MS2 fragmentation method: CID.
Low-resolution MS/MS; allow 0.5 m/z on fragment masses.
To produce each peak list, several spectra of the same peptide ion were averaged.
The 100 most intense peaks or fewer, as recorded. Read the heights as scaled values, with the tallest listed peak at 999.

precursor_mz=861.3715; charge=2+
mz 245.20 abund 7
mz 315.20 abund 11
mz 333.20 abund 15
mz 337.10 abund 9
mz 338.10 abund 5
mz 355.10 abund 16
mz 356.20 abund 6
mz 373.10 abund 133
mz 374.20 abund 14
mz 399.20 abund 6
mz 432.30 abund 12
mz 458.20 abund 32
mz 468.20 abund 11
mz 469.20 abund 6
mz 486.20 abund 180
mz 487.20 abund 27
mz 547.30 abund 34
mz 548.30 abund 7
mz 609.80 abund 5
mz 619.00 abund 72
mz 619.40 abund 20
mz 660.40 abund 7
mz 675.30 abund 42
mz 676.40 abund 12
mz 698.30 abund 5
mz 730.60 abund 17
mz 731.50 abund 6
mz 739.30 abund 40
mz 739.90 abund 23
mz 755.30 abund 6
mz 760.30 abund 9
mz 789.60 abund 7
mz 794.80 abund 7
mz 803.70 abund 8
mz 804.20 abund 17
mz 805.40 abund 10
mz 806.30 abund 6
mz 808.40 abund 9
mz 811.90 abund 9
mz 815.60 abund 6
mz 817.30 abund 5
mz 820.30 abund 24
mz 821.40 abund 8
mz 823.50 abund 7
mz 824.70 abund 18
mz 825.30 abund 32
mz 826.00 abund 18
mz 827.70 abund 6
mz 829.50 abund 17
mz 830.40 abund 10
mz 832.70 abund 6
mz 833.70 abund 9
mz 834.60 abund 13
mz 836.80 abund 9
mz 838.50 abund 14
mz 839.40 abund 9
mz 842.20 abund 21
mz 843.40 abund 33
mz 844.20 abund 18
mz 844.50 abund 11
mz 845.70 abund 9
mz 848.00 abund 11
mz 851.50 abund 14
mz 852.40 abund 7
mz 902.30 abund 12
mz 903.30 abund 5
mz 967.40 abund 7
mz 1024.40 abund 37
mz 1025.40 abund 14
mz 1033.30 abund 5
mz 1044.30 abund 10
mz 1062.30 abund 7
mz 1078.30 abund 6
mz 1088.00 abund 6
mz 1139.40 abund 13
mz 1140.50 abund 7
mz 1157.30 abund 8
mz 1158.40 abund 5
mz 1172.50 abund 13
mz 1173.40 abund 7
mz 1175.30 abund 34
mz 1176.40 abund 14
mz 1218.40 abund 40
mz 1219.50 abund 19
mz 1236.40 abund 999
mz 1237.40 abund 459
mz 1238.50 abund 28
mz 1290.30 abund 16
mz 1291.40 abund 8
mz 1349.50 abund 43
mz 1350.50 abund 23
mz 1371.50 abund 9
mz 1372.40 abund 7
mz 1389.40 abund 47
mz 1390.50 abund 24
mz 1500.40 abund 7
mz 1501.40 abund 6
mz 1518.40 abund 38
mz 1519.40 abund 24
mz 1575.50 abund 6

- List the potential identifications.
  DEQIPDGM[+15.9949]C[+57.0215]IDVEGK (99%)

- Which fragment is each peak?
  547.30: y5, 820.30: y7, 1024.40: y9, 1236.40: y11, 619.00: y11 2+, 1349.50: y12, 675.30: y12 2+, 739.30: y13 2+, 373.10: b3, 486.20: b4, 1175.30: b10, 1389.40: b12, 1518.40: b13, 1218.40: y11-H2O, 458.20: a4, 374.20: b3 M+1, 487.20: b4 M+1, 548.30: y5 M+1, 821.40: y7 M+1, 1025.40: y9 M+1, 1176.40: b10 M+1, 1219.50: y11-H2O M+1, 1237.40: y11 M+1, 1350.50: y12 M+1, 1390.50: b12 M+1, 1519.40: b13 M+1

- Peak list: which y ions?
  y5, y7, y9, y11, y12 and y13.

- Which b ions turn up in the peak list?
  b3, b4, b10, b12 and b13.